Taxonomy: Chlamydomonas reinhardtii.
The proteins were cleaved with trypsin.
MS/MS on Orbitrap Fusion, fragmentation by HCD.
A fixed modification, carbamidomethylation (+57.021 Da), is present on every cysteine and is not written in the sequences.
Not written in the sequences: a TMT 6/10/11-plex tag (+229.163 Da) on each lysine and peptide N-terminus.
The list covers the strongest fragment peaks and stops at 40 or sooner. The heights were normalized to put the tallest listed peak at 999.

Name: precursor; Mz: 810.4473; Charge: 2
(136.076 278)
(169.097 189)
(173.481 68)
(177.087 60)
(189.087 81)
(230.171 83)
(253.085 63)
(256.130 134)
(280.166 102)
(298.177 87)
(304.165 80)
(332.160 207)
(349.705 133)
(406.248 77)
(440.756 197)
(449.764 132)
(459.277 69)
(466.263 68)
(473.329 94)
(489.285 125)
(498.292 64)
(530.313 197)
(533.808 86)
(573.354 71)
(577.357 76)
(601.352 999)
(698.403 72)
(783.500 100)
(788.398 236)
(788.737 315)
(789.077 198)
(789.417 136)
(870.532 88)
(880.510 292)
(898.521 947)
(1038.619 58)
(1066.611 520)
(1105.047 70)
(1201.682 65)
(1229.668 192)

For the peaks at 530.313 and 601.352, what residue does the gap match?
Observed 71.039, residue mass 71.037, matched to alanine (A).

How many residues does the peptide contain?
It contains 15 residues.

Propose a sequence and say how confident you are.
AGTAAPISPAYLTSA [0.99]

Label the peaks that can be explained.
ion	m/z
immonium Y	136.076
int(AP)	169.097
y(2)	177.087
int(TS)	189.087
cleaved tag	230.171
int(SPA)	256.130
int(PIS-H2O)	280.166
int(PIS)	298.177
int(PAY)	332.160
b(3)	459.277
int(PISPA)	466.263
b(4)	530.313
a(5)	573.354
b(5)	601.352
b(6)	698.403
b(8)-H2O	880.510
b(8)	898.521
a(10)	1038.619
b(10)	1066.611
a(11)	1201.682
b(11)	1229.668